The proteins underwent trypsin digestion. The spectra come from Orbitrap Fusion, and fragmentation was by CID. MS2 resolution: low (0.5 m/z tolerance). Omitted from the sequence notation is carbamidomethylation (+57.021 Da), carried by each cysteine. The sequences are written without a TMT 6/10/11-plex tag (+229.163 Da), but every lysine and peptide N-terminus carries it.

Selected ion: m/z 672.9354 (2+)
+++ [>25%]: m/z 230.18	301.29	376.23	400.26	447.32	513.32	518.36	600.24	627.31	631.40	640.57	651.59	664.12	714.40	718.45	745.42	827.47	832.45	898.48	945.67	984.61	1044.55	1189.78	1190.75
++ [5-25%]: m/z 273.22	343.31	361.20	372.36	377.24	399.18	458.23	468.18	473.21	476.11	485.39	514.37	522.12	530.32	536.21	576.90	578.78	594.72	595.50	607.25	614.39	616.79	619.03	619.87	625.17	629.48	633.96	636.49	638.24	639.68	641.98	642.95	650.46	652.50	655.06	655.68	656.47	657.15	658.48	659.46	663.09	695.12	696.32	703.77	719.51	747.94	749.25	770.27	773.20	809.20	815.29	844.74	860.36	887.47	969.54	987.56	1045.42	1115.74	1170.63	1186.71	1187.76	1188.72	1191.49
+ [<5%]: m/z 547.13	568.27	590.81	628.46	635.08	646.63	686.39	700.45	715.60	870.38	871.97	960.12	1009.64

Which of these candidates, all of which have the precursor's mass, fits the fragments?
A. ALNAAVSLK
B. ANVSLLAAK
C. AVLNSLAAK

C fits best.

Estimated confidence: 99%
Interpreted peaks: 273.22 = a1, 301.29 = b1, 372.36 = a2, 376.23 = y1, 377.24 = y1 13C, 400.26 = b2, 447.32 = y2, 473.21 = y7²⁺, 485.39 = a3, 513.32 = b3, 514.37 = b3 13C, 518.36 = y3, 614.39 = y4-NH3, 627.31 = b4, 628.46 = b4 13C, 631.40 = y4, 664.12 = parent-H2O²⁺, 686.39 = a5, 700.45 = y5-H2O, 714.40 = b5, 718.45 = y5, 719.51 = y5 13C, 827.47 = b6, 832.45 = y6, 898.48 = b7, 945.67 = y7, 969.54 = b8, 1044.55 = y8, 1045.42 = y8 13C